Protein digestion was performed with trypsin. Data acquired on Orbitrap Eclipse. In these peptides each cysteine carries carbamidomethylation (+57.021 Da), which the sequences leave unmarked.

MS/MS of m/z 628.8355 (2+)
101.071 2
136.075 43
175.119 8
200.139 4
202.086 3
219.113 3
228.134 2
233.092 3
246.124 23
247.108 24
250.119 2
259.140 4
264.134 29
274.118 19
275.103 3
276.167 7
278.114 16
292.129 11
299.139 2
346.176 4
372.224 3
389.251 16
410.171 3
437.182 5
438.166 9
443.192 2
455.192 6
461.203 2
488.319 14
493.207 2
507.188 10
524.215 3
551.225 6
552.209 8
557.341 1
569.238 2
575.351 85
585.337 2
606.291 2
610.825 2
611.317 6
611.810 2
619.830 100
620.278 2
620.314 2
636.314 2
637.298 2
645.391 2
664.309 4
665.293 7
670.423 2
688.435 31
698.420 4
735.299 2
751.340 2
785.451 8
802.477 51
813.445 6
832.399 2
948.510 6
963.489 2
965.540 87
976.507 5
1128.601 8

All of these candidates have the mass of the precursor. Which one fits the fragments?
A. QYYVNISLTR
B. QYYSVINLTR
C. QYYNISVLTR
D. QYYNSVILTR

C, namely QYYNISVLTR. Looking at matched b and y ions, we get 8 for A, 8 for B, 12 for C and 10 for D.

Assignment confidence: very high, 99%
Matched peaks:
y1 175.12
y2 276.17
y3 389.25
y4 488.32
y5 575.35
y6 688.44
y7 802.48
y8 965.54
y9 1128.60
b2 292.13
b3 455.19
b4 569.24
y2-NH3 259.14
y3-NH3 372.22
y5-H2O 557.34
y6-H2O 670.42
y7-NH3 785.45
y8-NH3 948.51
b2-H2O 274.12
b2-NH3 275.10
b3-H2O 437.18
b3-NH3 438.17
b4-H2O 551.23
b4-NH3 552.21
b5-H2O 664.31
b5-NH3 665.29
b6-H2O 751.34
b8-H2O 963.49
a1 101.07
a2 264.13
precursor-H2O(2+) 619.83
internal NI-CO 200.14
internal NI 228.13
internal YN-CO 250.12
internal YN 278.11
immonium Y 136.08